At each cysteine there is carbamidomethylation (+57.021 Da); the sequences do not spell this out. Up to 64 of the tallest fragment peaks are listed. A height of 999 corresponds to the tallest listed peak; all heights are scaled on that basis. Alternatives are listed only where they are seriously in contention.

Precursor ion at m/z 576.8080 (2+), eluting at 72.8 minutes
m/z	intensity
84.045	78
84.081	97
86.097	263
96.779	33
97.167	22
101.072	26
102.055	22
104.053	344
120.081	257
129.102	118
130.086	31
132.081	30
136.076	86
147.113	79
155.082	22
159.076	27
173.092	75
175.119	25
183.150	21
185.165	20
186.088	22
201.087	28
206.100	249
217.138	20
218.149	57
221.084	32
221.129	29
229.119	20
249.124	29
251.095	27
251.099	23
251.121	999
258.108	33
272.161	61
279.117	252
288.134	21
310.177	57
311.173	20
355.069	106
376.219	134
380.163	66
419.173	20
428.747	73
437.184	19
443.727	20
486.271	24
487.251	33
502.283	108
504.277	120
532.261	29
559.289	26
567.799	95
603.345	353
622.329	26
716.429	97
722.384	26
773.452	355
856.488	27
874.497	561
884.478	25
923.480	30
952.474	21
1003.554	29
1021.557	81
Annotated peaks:
84.05 imm. Q-NH3
84.08 imm. K-NH3
86.10 imm. L/I
101.07 imm. Q
104.05 imm. M
120.08 imm. F
129.10 y1-H2O
130.09 y1-NH3
147.11 y1
155.08 int. TA-H2O
159.08 int. TG
173.09 int. TA
186.09 int. QG
218.15 y2
221.13 int. FT-CO
249.12 int. FT
251.12 a2
272.16 int. TGI
279.12 b2
376.22 y4
380.16 b3
419.17 b4-H2O
428.75 y9-H2O++
437.18 b4
486.27 y5-H2O
487.25 y5-NH3
502.28 y10-H2O++
504.28 y5
532.26 b5-H2O
567.80 prec-H2O++
603.35 y6
716.43 y7
773.45 y8
856.49 y9-H2O
874.50 y9
1003.55 y10-H2O
1021.56 y10
Best hit: MFTGIVQGTAK
Confidence: 99%
Competing matches: none
Modifications: none; Theoretical neutral mass: 1151.6009 Da; Protein match: Riboflavin synthase (ribC, P0AFU8); Species: Escherichia coli; Order taken from the database: G8-T9

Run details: Organisms in this study: Escherichia coli and Bacillus subtilis subsp. subtilis 6051-HGW. Experimental condition: strain: K12; material: cells; medium: M9 minimal medium with glucose; treatment: glucose-2-13C labeling; dose: 0% 13C2 glucose (natural abundance). Proteins were subjected to digestion with trypsin. MS/MS on Q Exactive Plus, fragmentation by HCD.